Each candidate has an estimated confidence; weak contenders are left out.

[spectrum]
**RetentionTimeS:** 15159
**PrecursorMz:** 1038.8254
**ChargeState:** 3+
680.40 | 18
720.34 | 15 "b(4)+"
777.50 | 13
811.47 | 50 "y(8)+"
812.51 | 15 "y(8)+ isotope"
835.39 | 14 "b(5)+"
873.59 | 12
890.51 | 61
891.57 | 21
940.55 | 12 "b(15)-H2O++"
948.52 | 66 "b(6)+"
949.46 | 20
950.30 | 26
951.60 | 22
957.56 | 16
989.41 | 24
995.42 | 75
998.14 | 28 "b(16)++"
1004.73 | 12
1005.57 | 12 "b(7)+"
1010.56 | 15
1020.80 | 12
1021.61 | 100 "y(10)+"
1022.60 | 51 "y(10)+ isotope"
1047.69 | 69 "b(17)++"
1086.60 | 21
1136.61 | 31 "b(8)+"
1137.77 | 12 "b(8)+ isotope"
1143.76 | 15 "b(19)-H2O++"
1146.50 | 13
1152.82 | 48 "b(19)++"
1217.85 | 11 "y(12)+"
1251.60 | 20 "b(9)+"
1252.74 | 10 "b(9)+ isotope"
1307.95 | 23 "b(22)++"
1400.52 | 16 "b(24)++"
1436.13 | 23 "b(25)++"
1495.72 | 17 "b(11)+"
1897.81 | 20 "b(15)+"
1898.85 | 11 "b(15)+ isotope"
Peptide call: [TMT6plex]-TM[Oxidation]LEDLGMDDEGDDDPVPLPNVNAAIL
Reliability: fairly confident, 90%
Other possibilities: -
Calculated monoisotopic mass: 3113.4624 Da
Matched intensity: 65%
Cleavage: one end was not made by the enzyme
Order not shown by the fragments: T1-E4, D10-E11, G12-D15, P18-L19, P20-V22, N23-A24

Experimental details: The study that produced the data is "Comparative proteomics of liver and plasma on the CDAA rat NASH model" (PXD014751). Taxonomy: Rattus norvegicus. Experimental condition: strain: Han Wistar (RjHan:WI); time: 12 weeks on diet; diet: CDAA and CSAA animals mixed in one TMT plex. Protease for the digest: trypsin. Acquisition: CID on Orbitrap Fusion Lumos. Fragment masses are of low resolution, good to about 0.5 m/z.